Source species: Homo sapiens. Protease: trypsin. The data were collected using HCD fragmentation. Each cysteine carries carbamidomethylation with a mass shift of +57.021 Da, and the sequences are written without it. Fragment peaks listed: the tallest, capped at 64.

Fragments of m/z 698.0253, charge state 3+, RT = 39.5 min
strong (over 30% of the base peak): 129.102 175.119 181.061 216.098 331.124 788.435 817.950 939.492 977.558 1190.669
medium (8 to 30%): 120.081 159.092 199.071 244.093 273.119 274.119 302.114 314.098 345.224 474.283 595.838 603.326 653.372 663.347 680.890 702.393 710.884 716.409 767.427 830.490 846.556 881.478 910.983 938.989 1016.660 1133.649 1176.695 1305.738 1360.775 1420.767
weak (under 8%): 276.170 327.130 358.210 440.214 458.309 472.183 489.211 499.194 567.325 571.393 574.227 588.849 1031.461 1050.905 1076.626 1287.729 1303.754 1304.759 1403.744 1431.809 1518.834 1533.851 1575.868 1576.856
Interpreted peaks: 175.119 y(1); 474.283 y(3); 603.326 y(4); 702.393 y(5); 830.490 y(6); 977.558 y(7); 1076.626 y(8); 1133.649 y(9); 567.325 y(9)++; 1190.669 y(10); 595.838 y(10)++; 1303.754 y(11); 1360.775 y(12); 680.890 y(12)++; 1431.809 y(13); 716.409 y(13)++; 1518.834 y(14); 1575.868 y(15); 788.435 y(15)++; 881.478 y(16)++; 938.989 y(17)++; 216.098 b(2); 331.124 b(3); 574.227 b(5); 199.071 b(2)-NH3; 314.098 b(3)-NH3; 499.194 b(4)-H2O; 244.093 internal-QD; 273.119 internal-GSAG; 274.119 internal-DW-CO; 276.170 internal-FK; 302.114 internal-DW; 120.081 Imm-F; 159.092 Imm-W; 1304.759 y(11) isotope
Candidate sequences:
* SQDWGSAGLGGVFKVEWIR (0.99)
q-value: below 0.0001 | Protein: 3'-5' RNA helicase YTHDC2 (YTHDC2, Q9H6S0) | Protein's organism: Homo sapiens | Neutral mass: 2091.054 Da